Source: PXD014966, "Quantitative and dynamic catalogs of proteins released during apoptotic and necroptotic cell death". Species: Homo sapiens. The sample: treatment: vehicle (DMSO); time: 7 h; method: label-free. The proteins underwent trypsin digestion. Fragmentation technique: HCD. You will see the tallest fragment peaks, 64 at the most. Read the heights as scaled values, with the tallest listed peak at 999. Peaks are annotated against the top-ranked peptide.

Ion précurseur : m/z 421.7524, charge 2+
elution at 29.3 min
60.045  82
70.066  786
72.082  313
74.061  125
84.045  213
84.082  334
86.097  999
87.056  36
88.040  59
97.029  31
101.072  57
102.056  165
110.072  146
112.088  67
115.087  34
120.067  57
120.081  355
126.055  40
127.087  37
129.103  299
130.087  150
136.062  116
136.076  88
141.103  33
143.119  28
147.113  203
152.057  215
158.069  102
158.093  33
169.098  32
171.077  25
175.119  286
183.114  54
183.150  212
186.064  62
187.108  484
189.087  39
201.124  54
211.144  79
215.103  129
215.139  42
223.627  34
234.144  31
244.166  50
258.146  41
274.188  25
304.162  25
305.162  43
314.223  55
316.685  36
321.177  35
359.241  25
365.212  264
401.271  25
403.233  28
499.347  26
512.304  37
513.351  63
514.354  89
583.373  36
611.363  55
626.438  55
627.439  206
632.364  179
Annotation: y1 +K = 147.113, y2 +S = 234.144, y3 +S = 321.177, y6 +PTL = 632.364, y6 2+ = 316.685, y7 2+ +P = 365.212, b2 +LP = 211.144, y1-H2O = 129.103, y1-NH3 = 130.087, a2 = 183.150, immonium S = 60.045, immonium P = 70.066, immonium T = 74.061, immonium K-NH3 = 84.082, immonium L/I = 86.097
Leading candidate: LPPTLSSK
Estimated probability: 98%
Other contenders: none close
Mods: none; Calculated mass: 841.4909 Da; Precursor mass error: -0.8 ppm; Explained intensity: 47%; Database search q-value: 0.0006; Protein: Kanadaptin (SLC4A1AP, Q9BWU0); Taxon: Homo sapiens; Neutral mass: 841.490 Da